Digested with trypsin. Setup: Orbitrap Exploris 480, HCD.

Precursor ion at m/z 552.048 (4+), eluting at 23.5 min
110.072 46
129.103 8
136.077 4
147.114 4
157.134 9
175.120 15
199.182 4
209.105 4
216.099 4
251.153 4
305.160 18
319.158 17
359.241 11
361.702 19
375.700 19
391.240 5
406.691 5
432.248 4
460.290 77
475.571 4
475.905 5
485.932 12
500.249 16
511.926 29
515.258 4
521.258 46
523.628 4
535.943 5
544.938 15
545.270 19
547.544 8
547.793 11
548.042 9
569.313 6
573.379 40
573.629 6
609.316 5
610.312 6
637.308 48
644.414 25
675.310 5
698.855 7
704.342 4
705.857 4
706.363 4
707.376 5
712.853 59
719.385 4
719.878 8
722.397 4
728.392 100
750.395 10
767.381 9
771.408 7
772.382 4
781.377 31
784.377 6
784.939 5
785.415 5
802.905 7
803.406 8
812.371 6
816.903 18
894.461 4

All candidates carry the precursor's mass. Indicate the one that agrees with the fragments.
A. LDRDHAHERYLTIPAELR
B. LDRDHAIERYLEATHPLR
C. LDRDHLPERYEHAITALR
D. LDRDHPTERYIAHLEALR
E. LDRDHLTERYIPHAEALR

Choice C, LDRDHLPERYEHAITALR.

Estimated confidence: 0.99
Explained peaks:
728.392,y12++
460.290,y4+
712.853,b11++
637.308,b5+
521.258,b12+++
110.072,imm(H)
573.379,y5+
781.377,b12++
644.414,y6+
545.270,b13+++ 13C
375.700,b6++
816.903,b13++
319.158,b5++
500.249,b4+
175.120,y1+
544.938,b13+++
485.932,y12+++
359.241,y3+
547.793,p-NH3++++
750.395,b6+
548.042,p-NH3++++ 13C
547.544,p-H2O++++
719.878,y12-NH3++
569.313,y14+++
812.371,int(PERYEH)
784.939,y13++
475.905,b11+++ 13C
675.310,int(PERYE)
391.240,y7++
609.316,a5+
722.397,a6+
704.342,b11-NH3++
209.105,int(HA)
719.385,y12-H2O++
772.382,b12-H2O++
475.571,b11+++
136.077,imm(Y)
251.153,int(HL)
523.628,y13+++